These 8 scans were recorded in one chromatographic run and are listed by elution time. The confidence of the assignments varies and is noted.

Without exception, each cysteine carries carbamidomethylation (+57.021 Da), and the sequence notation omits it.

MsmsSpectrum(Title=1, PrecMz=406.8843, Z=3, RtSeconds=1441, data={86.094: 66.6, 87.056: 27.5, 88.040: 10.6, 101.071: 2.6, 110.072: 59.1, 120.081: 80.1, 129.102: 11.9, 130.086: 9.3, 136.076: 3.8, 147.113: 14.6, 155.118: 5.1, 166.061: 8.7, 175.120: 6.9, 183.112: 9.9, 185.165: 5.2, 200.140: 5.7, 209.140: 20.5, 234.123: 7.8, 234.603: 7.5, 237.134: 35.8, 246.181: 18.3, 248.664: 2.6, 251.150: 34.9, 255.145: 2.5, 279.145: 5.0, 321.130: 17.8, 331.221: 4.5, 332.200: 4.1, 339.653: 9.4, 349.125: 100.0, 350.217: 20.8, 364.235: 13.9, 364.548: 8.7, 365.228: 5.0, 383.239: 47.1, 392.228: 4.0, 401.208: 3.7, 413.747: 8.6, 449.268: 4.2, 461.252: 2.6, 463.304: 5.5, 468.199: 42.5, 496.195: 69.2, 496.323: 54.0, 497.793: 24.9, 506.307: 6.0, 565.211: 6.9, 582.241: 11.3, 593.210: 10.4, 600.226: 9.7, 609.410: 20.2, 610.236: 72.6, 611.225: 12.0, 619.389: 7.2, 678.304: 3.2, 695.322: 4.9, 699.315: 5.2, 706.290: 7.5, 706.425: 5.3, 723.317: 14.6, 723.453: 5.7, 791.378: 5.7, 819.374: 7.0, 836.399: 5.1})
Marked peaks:
ion	m/z
y1	147.113
y2	246.181
y3	383.239
y4	496.323
y4++	248.664
y5	609.410
y6	723.453
b4	349.125
b5	496.195
b6	610.236
b7	723.317
b8	836.399
y1-H2O	129.102
y1-NH3	130.086
y3-H2O	365.228
y6-NH3	706.425
b4-H2O++	166.061
b6-NH3	593.210
b7-NH3	706.290
b8-NH3	819.374
a4	321.130
a5	468.199
a6	582.241
a7	695.322
precursor-NH3+++	401.208
internal-HV-CO	209.140
internal-HV	237.134
internal-IH	251.150
internal-IHV	350.217
internal-IIH	364.235
internal-IIHV	463.304
imm L/I	86.094
imm N	87.056
imm H	110.072
imm F	120.081
Proposed sequence: HD(-18.01)GGFNIIHVK (85%)
From protein: 40S ribosomal protein S4 (SMACR_05267, A0A8S9A292)
Taxon: Sordaria macrospora
Order not fixed by the main ion series: H1-G4

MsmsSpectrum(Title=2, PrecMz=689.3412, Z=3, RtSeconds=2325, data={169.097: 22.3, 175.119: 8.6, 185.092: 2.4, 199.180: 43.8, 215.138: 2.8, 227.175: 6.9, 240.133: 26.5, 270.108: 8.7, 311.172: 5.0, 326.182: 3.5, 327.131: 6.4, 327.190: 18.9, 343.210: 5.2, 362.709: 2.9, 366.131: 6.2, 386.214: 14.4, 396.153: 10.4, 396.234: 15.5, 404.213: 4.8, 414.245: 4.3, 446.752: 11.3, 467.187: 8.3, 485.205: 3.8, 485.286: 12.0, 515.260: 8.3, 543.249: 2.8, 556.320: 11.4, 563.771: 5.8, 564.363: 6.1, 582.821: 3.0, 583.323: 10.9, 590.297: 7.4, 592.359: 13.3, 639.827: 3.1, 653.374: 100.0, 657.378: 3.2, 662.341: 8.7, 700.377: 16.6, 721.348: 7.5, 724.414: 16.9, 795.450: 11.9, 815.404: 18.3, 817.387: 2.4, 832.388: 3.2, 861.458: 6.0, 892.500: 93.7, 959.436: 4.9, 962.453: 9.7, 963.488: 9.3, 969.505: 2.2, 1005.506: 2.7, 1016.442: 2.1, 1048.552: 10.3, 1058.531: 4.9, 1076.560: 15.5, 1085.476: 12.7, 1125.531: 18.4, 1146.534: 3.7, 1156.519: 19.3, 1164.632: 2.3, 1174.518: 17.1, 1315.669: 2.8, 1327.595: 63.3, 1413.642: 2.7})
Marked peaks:
ion	m/z
y1	175.119
y3	343.210
y4	414.245
y5	485.286
y6	556.320
y7	653.374
y7++	327.190
y8	724.414
y8++	362.709
y9	795.450
y10	892.500
y10++	446.752
b9	959.436
b10	1016.442
b12	1174.518
b15	1413.642
y3-NH3	326.182
b4-H3PO4	396.234
b6-H3PO4	592.359
b9-H3PO4	861.458
b11-H3PO4	1005.506
b11-H2O	1085.476
b11-H2O++	543.249
b12-H3PO4	1076.560
b12-H2O	1156.519
b15-H3PO4	1315.669
a12	1146.534
internal-AP	169.097
internal-APA	240.133
internal-PGD	270.108
internal-APAA	311.172
internal-PGDG	327.131
Proposed sequence: RLGS(+79.97)PVPGDGSAPAAPAAAPAR (95%)
From protein: UBX domain-containing protein 1 (SMACR_03176, A0A8S8ZYP6)
Taxon: Sordaria macrospora
Order not fixed by the main ion series: R1-D9, S11-A12, P20-A21

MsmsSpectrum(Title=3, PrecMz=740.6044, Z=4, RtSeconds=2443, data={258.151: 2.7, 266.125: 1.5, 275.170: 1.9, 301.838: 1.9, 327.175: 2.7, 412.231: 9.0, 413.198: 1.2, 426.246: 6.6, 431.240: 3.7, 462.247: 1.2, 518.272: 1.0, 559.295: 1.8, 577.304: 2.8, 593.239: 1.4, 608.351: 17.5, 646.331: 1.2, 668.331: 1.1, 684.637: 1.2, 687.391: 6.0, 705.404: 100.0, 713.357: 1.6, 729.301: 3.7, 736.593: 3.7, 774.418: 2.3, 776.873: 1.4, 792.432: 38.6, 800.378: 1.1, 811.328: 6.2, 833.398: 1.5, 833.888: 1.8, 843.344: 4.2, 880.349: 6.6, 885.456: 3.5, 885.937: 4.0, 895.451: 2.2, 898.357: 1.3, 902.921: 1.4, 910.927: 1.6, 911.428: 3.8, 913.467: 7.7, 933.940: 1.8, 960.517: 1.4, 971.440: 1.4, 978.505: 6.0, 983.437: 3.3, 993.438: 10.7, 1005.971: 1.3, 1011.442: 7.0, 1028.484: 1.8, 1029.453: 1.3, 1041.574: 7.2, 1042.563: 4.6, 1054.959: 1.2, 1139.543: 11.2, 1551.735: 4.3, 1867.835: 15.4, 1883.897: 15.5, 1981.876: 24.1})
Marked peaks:
ion	m/z
y2	275.170
y3	412.231
y5	608.351
y6	705.404
y7	792.432
y8	978.505
y16++	910.927
b7	811.328
b8	898.357
b9	1011.442
b10	1139.543
b12++	668.331
b14	1551.735
b15++	833.398
b17	1867.835
b18	1981.876
y7-H2O	774.418
y8-H2O	960.517
b3-H3PO4	327.175
b4-H3PO4	426.246
b5-H2O	593.239
b7-H3PO4	713.357
b8-H3PO4	800.378
b8-H2O	880.349
b9-H3PO4	913.467
b9-H2O	993.438
b10-H3PO4	1041.574
b18-H3PO4	1883.897
internal-HQ	266.125
internal-PVTD	413.198
internal-PPVH	431.240
internal-PVHQ	462.247
internal-PPVHQ	559.295
Proposed sequence: RTS(+79.97)VSAESLKPVTDNSDNWSPPVHQK (85%); alternatively RT(+79.97)SVSAESLKPVTDNSDNWSPPVHQK (10%); alternatively RTSVS(+79.97)AESLKPVTDNSDNWSPPVHQK (5%)
The site of the modification is ambiguous.
From protein: cAMP-dependent protein kinase regulatory subunit (SMACR_03233, A0A8S9A2G6)
Taxon: Sordaria macrospora
Order not fixed by the main ion series: R1-E7, P11-V12, T13-D14, S16-D17, P22-V23, Q25-K26

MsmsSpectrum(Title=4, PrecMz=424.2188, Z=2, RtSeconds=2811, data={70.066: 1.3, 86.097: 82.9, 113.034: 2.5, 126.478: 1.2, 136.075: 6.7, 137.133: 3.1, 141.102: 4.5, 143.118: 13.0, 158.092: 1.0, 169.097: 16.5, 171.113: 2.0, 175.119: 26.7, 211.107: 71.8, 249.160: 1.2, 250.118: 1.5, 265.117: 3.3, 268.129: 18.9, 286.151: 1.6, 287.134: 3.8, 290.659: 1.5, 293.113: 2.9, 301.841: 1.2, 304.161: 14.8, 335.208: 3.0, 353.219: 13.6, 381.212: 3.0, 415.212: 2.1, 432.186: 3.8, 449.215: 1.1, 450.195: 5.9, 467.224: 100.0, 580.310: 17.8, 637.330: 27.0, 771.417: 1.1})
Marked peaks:
ion	m/z
y1	175.119
y2	304.161
y3	467.224
y4	580.310
y4++	290.659
y5	637.330
b2	211.107
b3	268.129
b4	381.212
y1-NH3	158.092
y2-H2O	286.151
y2-NH3	287.134
y3-H2O	449.215
y3-NH3	450.195
b3-H2O	250.118
a4	353.219
precursor-H2O++	415.212
internal-GI-CO	143.118
internal-GI	171.113
internal-YE-CO	265.117
internal-YE	293.113
imm L/I	86.097
imm Y	136.075
Proposed sequence: LN(-17.03)GIYER (75%)

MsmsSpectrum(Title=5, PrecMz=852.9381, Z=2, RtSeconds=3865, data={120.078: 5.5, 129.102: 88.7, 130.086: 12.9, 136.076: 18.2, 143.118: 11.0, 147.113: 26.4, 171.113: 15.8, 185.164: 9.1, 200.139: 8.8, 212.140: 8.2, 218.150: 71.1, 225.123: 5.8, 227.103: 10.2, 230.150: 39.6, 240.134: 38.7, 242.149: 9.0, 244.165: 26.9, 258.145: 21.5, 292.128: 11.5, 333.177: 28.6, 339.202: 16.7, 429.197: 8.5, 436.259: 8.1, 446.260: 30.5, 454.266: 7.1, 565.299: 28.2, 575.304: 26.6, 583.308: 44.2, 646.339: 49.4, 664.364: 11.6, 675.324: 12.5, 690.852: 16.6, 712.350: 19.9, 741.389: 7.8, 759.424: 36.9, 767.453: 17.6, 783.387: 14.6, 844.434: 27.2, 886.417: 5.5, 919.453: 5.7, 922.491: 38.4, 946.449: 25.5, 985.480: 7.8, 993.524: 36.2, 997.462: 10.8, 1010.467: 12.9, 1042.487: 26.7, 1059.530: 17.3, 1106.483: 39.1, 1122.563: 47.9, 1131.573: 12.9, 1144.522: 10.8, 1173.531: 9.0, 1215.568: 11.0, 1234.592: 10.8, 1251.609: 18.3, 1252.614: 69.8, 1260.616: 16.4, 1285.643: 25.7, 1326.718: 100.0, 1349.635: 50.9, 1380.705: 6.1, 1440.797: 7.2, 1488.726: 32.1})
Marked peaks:
ion	m/z
y1	147.113
y2	218.150
y3	333.177
y4	446.260
y5	575.304
y6	646.339
y7	759.424
y8	922.491
y9	993.524
y10	1122.563
y11	1251.609
b2	225.123
b4	454.266
b5	583.308
b6	712.350
b7	783.387
b8	946.449
b9	1059.530
y1-H2O	129.102
y1-NH3	130.086
y2-H2O	200.139
y11-NH3	1234.592
b4-H2O	436.259
b5-H2O	565.299
internal-TK-H2O	212.140
internal-TK	230.150
internal-KE-H2O	240.134
internal-KE	258.145
internal-AELD	429.197
imm Y	136.076
Proposed sequence: (-18.01)-ELTKEEAYIAELDAK (70%)

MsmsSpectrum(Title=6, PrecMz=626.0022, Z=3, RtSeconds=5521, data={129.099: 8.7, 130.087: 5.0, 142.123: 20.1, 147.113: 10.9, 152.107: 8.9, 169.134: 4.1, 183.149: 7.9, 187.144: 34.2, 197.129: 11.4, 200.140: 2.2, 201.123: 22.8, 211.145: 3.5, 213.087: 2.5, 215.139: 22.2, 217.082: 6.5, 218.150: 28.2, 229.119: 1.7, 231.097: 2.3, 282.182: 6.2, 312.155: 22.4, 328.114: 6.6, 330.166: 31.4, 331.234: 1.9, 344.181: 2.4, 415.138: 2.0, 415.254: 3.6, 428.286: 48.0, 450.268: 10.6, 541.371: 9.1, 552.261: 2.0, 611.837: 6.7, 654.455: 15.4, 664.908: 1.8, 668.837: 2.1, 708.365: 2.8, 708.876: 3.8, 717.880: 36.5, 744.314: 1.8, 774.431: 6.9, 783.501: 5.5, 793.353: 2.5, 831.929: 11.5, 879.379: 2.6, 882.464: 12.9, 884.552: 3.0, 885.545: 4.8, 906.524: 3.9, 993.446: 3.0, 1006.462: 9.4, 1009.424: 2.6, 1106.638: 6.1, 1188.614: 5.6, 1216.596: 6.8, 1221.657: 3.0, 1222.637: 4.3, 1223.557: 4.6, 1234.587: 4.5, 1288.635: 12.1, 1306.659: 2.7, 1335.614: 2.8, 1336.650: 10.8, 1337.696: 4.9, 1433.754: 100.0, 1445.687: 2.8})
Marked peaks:
ion	m/z
y1	147.113
y2	218.150
y3	331.234
y4	428.286
y5	541.371
y6	654.455
y7	783.501
y8	884.552
y13	1433.754
b2	215.139
b3	330.166
b8	879.379
y1-NH3	130.087
y2-H2O	200.140
y2-NH3	201.123
b2-H2O	197.129
b3-H2O	312.155
a2	187.144
internal-IP-CO	183.149
internal-IP	211.145
internal-PD	213.087
internal-TD	217.082
internal-DI	229.119
internal-TE	231.097
internal-PIA	282.182
internal-LTE	344.181
Proposed sequence: LTDIPDDSLTELLPIAK with a sodium ion in place of a proton (+21.982 Da) (unlocalised) (90%)
From protein: Adenosine 5'-monophosphoramidase HNT1 (SMACR_05912, A0A8S9A0D2)
Taxon: Sordaria macrospora

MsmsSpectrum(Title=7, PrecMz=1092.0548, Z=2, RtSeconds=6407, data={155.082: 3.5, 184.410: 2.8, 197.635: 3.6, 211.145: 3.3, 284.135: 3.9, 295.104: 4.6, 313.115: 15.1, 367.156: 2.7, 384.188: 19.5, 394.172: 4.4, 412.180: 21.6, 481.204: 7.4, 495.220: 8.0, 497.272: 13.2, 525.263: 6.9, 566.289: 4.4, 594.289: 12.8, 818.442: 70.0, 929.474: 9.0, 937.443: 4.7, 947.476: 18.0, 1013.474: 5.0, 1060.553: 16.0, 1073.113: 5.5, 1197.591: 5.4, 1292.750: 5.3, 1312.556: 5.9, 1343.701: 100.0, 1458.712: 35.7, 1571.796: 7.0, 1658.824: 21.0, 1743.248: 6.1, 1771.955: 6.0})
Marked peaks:
ion	m/z
y7	818.442
y8	947.476
y9	1060.553
y11	1343.701
y12	1458.712
y13	1571.796
y14	1658.824
y15	1771.955
b4	313.115
b5	412.180
b6	525.263
b10	937.443
y8-H2O	929.474
b4-H2O	295.104
b5-H2O	394.172
b7-H2O	594.289
a5	384.188
a6	497.272
internal-PW	284.135
Proposed sequence: D(-18.01)GTGVLSIDPWLEPFQDALK (30%); alternatively DGT(-18.01)GVLSIDPWLEPFQDALK (5%)
The site of the modification is ambiguous.

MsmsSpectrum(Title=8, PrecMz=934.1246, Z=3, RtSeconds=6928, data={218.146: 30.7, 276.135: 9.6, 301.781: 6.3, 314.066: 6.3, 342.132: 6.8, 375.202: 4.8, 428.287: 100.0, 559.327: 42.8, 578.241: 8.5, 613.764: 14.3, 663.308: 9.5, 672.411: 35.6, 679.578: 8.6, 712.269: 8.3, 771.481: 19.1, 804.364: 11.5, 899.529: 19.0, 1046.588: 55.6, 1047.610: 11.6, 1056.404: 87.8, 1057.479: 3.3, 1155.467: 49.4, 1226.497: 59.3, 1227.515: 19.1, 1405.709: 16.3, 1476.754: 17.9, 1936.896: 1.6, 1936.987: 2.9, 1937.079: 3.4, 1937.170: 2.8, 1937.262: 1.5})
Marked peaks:
ion	m/z
y2	218.146
y4	428.287
y5	559.327
y6	672.411
y7	771.481
y8	899.529
y9	1046.588
b3	342.132
b7	712.269
b11	1056.404
b12	1155.467
b13	1226.497
internal-FQV	375.202
Proposed sequence: DPEPSEGDTAGVAVAN(+0.98)GWFQVIMPIAK (80%); alternatively DPEPSEGDTAGVAVANGWFQVIMPIAK selected as M+1 (10%)
A deamidated peptide is hard to tell from a heavier isotope of the unmodified one.
From protein: Flavoprotein domain-containing protein (SMACR_07817, A0A8S8ZSH6)
Taxon: Sordaria macrospora

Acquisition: Taxon: Sordaria macrospora. Recorded for this sample: strain: R19027 (wild type); genotype: wild type; genome: PRJNA391581; material: mycelium; time: 7 days; medium: BMM liquid medium; method: trypsin digestion, pH 8. Protease: trypsin.